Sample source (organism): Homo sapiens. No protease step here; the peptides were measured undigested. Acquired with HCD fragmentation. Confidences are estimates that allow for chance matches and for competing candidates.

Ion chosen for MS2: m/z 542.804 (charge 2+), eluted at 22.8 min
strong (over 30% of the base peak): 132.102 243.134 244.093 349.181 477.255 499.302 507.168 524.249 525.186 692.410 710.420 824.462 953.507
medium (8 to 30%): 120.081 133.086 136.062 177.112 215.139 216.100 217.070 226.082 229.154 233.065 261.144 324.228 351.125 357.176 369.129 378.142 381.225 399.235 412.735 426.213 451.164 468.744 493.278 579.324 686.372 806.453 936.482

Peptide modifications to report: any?
No modifications to list.

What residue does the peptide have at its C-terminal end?
It is leucine or isoleucine (L/I).

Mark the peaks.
{"y1": 132.102, "y2": 261.144, "y6": 686.372, "b2": 243.134, "b3": 399.235, "b6": 710.420, "b7": 824.462, "b7++": 412.735, "b8": 953.507, "b8++": 477.255, "y3-H2O": 357.176, "b3-H2O": 381.225, "b5-H2O": 579.324, "b6-H2O": 692.410, "b7-H2O": 806.453, "b8-NH3": 936.482, "b8-NH3++": 468.744, "a2": 215.139, "int(NE-CO)": 216.100, "int(NE-H2O)": 226.082, "int(NE)": 244.093}

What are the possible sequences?
ELRPTLNEL - near certain

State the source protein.
Cytochrome c oxidase subunit 5A, mitochondrial (COX5A, P20674), residues 129 to 137.

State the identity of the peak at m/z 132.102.
m/z 132.102 is assigned as y1, that is, the last residue (L), charge 1+.

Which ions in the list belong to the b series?
b2, b3, b6, b7 and b8.